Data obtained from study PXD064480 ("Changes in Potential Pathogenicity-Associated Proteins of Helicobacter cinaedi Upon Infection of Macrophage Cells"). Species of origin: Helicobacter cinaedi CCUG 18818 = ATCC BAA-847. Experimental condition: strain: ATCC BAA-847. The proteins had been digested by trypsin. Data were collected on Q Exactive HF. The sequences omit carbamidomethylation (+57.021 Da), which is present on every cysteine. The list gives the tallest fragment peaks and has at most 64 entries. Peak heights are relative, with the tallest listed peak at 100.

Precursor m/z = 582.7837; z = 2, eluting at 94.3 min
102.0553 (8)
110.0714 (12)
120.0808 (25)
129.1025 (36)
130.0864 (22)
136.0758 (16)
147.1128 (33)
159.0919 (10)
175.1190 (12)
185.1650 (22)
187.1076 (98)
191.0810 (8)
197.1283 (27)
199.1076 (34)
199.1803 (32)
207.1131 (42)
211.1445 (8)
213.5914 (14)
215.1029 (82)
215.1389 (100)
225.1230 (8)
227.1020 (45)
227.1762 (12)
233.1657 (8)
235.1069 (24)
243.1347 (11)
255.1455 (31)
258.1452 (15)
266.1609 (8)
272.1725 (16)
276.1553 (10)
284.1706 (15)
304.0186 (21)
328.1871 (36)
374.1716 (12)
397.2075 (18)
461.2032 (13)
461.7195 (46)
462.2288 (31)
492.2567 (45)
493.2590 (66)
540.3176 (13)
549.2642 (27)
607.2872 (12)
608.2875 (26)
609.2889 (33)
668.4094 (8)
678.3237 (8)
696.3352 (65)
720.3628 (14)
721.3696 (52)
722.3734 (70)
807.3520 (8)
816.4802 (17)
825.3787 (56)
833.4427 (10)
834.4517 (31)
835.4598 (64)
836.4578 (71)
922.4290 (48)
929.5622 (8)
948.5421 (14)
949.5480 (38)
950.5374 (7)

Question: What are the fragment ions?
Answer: 147.11 (y1), 276.16 (y2), 549.26 (y4), 696.34 (y5), 825.38 (y6), 922.43 (y7), 461.72 (y7++), 243.13 (b2), 129.10 (y1-H2O), 130.09 (y1-NH3), 258.15 (y2-H2O), 678.32 (y5-H2O), 225.12 (b2-H2O), 102.06 (a1), 215.14 (a2), 374.17 (internal-PEF), 461.20 (internal-PEFS), 120.08 (Imm-F), 159.09 (Imm-W)

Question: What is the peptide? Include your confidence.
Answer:
* ELPEFSWEK [99%]

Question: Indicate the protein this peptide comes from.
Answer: S-adenosylmethionine synthase (metK, A0AAI8QG96), residues 364 to 372.

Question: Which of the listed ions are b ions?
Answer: b2.